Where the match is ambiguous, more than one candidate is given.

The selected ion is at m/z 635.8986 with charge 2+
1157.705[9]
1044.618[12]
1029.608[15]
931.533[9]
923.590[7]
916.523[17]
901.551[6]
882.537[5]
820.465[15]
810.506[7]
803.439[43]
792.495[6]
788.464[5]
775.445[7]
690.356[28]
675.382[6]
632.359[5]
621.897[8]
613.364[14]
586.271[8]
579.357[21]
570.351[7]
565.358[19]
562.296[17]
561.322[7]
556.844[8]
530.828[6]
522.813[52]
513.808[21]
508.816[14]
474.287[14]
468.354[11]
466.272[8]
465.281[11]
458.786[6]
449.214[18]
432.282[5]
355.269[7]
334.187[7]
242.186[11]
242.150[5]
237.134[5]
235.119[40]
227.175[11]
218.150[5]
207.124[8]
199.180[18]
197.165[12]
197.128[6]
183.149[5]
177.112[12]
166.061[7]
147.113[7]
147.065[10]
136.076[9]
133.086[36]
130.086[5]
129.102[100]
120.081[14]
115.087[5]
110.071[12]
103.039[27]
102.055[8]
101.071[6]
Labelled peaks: no ion series assigned
Sequence: unassigned

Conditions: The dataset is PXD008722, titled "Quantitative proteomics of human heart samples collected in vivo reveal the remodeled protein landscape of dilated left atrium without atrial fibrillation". Sample from Homo sapiens. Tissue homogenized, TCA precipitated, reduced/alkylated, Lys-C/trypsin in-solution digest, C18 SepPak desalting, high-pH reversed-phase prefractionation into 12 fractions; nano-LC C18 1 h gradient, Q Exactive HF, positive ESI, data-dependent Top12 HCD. Sample details: material: right atrium biopsy; clinical group: mitral valve regurgitation; fraction: 7. Proteolysis was carried out with trypsin. Fragment ions were generated by HCD.